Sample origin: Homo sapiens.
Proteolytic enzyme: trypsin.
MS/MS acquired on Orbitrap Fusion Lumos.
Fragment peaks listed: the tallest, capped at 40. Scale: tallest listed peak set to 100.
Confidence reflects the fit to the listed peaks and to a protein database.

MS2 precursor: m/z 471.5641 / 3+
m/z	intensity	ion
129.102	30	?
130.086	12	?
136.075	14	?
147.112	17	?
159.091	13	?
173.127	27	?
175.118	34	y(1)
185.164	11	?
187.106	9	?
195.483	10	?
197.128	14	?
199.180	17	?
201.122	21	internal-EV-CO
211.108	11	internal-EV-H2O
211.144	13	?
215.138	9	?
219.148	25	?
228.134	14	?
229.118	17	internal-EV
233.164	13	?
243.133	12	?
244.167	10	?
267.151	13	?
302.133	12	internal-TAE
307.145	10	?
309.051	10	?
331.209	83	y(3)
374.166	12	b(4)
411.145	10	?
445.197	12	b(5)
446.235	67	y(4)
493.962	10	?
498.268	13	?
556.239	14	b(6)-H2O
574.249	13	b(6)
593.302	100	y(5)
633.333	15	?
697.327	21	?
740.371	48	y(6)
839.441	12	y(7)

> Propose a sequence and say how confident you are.
ASNTAEVFFDGVR
Reliability: near certain
Alternative assignments: none found